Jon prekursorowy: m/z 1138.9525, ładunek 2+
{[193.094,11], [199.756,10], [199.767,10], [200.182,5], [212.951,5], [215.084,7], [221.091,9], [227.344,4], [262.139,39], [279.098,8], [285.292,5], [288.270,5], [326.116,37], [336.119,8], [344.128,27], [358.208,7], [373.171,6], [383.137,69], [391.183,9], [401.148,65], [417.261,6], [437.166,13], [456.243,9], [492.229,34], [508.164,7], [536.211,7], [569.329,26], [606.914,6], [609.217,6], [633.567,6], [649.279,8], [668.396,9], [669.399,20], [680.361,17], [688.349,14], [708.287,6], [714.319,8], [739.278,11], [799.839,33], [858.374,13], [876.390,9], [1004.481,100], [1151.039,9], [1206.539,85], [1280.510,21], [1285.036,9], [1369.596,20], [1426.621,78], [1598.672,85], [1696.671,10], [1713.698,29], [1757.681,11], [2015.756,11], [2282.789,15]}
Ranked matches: {"C[Pyro-carbamidomethyl]VTGYDGDGYSDC[Carbamidomethyl]RPVTEDK": 0.70}
Explained peaks: 215.084 -> a2, 221.091 -> int GY, 262.139 -> y2, 279.098 -> int YD, 326.116 -> b3-H2O, 336.119 -> int GYD, 344.128 -> b3, 373.171 -> y3-H2O, 383.137 -> b4-H2O, 391.183 -> y3, 401.148 -> b4, 437.166 -> int TGYD, 492.229 -> y4, 688.349 -> y6, 799.839 -> y14²⁺, 1004.481 -> y8, 1206.539 -> y10, 1369.596 -> y11, 1426.621 -> y12, 1598.672 -> y14, 1696.671 -> y15-NH3, 1713.698 -> y15, 2015.756 -> b18

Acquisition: The sample was prepared from Schistosoma mansoni. Sample details: material: esophageal fragment of adult worm; time: adult, 45 days after mouse infection. Digested with trypsin. MS used: Q Exactive HF.